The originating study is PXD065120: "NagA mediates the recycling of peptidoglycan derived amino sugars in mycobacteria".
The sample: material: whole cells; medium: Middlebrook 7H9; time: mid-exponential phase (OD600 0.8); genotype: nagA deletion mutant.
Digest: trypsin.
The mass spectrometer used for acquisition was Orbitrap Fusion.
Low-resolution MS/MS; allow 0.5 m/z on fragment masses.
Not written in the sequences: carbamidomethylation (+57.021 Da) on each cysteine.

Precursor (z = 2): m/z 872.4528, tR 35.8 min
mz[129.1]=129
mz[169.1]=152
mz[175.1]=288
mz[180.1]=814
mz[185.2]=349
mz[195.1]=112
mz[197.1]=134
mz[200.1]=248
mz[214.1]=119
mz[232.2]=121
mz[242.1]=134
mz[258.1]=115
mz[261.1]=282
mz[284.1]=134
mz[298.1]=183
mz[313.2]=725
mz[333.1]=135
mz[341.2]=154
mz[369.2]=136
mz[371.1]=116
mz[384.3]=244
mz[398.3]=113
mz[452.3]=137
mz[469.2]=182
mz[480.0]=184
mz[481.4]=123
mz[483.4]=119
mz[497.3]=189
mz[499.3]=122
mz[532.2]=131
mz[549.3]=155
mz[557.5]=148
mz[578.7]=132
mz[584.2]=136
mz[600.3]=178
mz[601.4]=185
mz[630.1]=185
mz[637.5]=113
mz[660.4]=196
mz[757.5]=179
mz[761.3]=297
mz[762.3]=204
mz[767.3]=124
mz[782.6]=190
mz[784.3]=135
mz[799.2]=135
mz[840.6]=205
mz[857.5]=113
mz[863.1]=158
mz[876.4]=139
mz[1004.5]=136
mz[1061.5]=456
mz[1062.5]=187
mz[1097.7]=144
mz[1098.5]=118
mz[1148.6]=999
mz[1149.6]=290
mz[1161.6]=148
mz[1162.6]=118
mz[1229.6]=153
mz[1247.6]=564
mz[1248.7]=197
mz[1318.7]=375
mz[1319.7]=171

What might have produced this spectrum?
IAQLAVSGQDTGAQASAR
Assignment confidence: very strong

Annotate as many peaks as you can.
175.1 y1+, 185.2 b2+, 313.2 b3+, 333.1 y3+, 398.3 a4+, 497.3 b5+, 532.2 y5+, 660.4 y7+, 761.3 y8+, 840.6 a9+, 876.4 y9+, 1004.5 y10+, 1061.5 y11+, 1062.5 y11+ isotope, 1148.6 y12+, 1149.6 y12+ isotope, 1229.6 y13-H2O+, 1247.6 y13+, 1248.7 y13+ isotope, 1318.7 y14+, 1319.7 y14+ isotope

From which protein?
Acyl-CoA dehydrogenase (MSMEG_6041, A0R527), residues 635 to 652; it is shared, with other genes numbering 1.

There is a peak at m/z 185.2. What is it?
It is b2+ at m/z 185.2: the first 2 residues (IA), charge 1+.

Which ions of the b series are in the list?
b2, b3 and b5.